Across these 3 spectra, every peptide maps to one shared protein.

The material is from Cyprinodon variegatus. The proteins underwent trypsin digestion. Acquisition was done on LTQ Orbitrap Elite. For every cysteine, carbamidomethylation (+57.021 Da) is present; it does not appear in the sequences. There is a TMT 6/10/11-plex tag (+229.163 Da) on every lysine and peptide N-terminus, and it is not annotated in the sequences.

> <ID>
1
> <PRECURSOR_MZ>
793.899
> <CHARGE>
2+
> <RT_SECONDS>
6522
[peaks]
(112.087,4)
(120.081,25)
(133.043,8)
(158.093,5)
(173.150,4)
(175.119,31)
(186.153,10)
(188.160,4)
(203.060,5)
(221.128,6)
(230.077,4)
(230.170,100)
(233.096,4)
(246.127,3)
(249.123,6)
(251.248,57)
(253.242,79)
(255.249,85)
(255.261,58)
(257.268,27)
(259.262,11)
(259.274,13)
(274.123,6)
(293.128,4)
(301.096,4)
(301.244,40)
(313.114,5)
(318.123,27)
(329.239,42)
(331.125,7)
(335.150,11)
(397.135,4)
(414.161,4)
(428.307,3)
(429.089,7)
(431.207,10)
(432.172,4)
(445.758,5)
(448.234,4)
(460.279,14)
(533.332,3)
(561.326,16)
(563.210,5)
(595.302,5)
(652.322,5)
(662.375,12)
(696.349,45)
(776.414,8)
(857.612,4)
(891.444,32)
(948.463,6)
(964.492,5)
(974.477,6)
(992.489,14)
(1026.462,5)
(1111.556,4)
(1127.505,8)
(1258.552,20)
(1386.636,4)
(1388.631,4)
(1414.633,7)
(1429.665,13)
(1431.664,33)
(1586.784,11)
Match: VMTTNDTFLCR
Posterior probability: 0.99
Alternatives: none in contention
Fragment annotation: 175.119 -> y1 +R, 335.150 -> y2 +C, 448.234 -> y3 +L, 595.302 -> y4 +F, 696.349 -> y5 +T, 1026.462 -> y8 +TND, 1127.505 -> y9 +T, 1258.552 -> y10 +M, 329.239 -> b1 +V, 460.279 -> b2 +M, 561.326 -> b3 +T, 662.375 -> b4 +T, 776.414 -> b5 +N, 891.444 -> b6 +D, 992.489 -> b7 +T, 158.093 -> y1-NH3, 318.123 -> y2-NH3, 431.207 -> y3-NH3, 974.477 -> b7-H2O, 301.244 -> a1, 533.332 -> a3, 964.492 -> a7, 1586.784 -> parent, 313.114 -> TND-H2O internal, 331.125 -> TND internal, 432.172 -> TTND internal, 112.087 -> Imm-R-NH3, 120.081 -> Imm-F, 133.043 -> Imm-C(cam), 230.170 -> whole tag

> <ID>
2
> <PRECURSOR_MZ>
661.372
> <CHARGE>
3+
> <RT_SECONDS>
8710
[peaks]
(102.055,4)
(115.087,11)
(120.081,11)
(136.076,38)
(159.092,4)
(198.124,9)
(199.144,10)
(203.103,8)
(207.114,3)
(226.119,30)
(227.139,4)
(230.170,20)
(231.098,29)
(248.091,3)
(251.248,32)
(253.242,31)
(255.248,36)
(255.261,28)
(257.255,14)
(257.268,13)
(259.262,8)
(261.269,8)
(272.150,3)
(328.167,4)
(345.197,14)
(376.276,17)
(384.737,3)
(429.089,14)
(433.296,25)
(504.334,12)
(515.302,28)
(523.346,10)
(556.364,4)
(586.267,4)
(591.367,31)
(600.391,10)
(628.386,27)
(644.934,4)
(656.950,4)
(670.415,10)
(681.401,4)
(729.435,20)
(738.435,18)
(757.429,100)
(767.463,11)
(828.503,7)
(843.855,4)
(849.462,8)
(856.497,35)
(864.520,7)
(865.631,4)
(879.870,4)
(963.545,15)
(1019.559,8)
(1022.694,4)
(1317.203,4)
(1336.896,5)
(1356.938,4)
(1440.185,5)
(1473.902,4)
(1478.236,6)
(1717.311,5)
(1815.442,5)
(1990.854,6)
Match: DLGLEVYPQFSAGK
Posterior probability: 0.99
Alternatives: none in contention
Fragment annotation: 376.276 -> y1 +K, 433.296 -> y2 +G, 504.334 -> y3 +A, 591.367 -> y4 +S, 738.435 -> y5 +F, 963.545 -> y7 +PQ, 345.197 -> b1 +D, 515.302 -> b3 +LG, 628.386 -> b4 +L, 757.429 -> b5 +E, 856.497 -> b6 +V, 1019.559 -> b7 +Y, 849.462 -> y6-NH3, 600.391 -> a4, 729.435 -> a5, 828.503 -> a6, 198.124 -> PQ-CO internal, 226.119 -> PQ internal, 102.055 -> Imm-E, 120.081 -> Imm-F, 136.076 -> Imm-Y, 230.170 -> whole tag

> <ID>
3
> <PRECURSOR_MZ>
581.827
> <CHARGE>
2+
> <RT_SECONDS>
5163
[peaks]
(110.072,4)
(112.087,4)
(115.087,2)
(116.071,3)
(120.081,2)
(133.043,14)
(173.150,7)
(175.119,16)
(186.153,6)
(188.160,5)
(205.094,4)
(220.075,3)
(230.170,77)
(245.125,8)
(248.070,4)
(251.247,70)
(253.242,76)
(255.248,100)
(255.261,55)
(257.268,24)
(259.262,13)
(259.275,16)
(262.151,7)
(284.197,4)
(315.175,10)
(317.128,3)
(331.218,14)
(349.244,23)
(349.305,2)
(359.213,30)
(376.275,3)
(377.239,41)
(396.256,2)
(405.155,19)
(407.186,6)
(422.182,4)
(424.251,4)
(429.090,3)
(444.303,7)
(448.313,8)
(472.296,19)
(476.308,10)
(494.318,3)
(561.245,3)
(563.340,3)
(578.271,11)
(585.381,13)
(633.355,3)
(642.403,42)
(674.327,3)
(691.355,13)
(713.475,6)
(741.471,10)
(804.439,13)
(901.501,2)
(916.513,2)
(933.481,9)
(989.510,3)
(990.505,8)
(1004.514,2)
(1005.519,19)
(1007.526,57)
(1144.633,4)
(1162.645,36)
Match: EILGVCSR
Posterior probability: 0.99
Alternatives: none in contention
Fragment annotation: 175.119 -> y1 +R, 262.151 -> y2 +S, 422.182 -> y3 +C, 578.271 -> y5 +GV, 691.355 -> y6 +L, 804.439 -> y7 +I, 359.213 -> b1 +E, 472.296 -> b2 +I, 585.381 -> b3 +L, 642.403 -> b4 +G, 741.471 -> b5 +V, 901.501 -> b6 +C, 245.125 -> y2-NH3, 405.155 -> y3-NH3, 561.245 -> y5-NH3, 674.327 -> y6-NH3, 331.218 -> a1, 444.303 -> a2, 713.475 -> a5, 1162.645 -> parent, 284.197 -> ILG internal, 317.128 -> GVC internal, 112.087 -> Imm-R-NH3, 133.043 -> Imm-C(cam), 230.170 -> whole tag

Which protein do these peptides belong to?
Amine oxidase (A0A3Q2EA73).

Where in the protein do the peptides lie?
DLGLEVYPQFSAGK (80-93), EILGVCSR (171-178), VMTTNDTFLCR (257-267).

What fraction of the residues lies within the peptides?
Covered: 33 of 533 residues = 6%.